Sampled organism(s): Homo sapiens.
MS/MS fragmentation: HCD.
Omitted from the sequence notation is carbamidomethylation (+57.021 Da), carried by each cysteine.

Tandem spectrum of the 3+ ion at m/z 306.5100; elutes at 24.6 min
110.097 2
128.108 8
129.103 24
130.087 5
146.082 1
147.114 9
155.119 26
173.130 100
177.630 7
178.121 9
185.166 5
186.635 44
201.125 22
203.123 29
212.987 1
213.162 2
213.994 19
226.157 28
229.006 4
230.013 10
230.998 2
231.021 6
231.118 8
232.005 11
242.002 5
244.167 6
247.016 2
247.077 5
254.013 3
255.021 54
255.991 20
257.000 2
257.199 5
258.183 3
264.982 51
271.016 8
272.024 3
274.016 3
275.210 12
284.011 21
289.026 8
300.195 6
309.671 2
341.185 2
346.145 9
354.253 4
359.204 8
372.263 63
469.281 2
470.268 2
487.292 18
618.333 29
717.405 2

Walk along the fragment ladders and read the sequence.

In neutral form, the 3+ precursor at m/z 306.5100 has a mass of 916.508 Da.

y fragments, read from the C-terminus, starting with one water and one proton (19.018):
y1 147.114: +128.096 = K
y2 275.210: +128.096 = K
y3 372.263: +97.053 = P
y4 487.292: +115.029 = D
y5 618.333: +131.041 = M
y6 717.405: +99.072 = V
Spacing between the final y ion and MH+: 200.11 = a gap, perhaps L/I + S, or T + V

b-ion ladder, read starting at the N-terminus, from a single proton (1.007):
b2 201.125: +200.118 = a gap, perhaps L/I + S, or T + V
b3 300.195: +99.070 = V

Partial sequence: {200.118}VMDPKK.

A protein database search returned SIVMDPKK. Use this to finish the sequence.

SI accounts for the 200.118 gap (calc. 200.116).
Its calculated mass is 916.505 Da, and the precursor gives 916.508.

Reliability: 0.90
Fragment matches: {"173.130": "a2+", "372.263": "y3+", "186.635": "y3++", "618.333": "y5+", "203.123": "int(VM-CO)", "226.157": "int(PK)", "129.103": "y1-H2O+", "201.125": "b2+", "487.292": "y4+", "275.210": "y2+", "147.114": "y1+", "178.121": "y3-NH3++", "346.145": "int(VMD)", "359.204": "y6++", "231.118": "int(VM)", "300.195": "b3+", "257.199": "y2-H2O+", "247.077": "int(MD)", "130.087": "y1-NH3+", "185.166": "int(IV-CO)", "354.253": "y3-H2O+", "258.183": "y2-NH3+", "309.671": "y5++", "341.185": "int(DPK)", "213.162": "int(IV)", "717.405": "y6+", "470.268": "y4-NH3+", "469.281": "y4-H2O+"}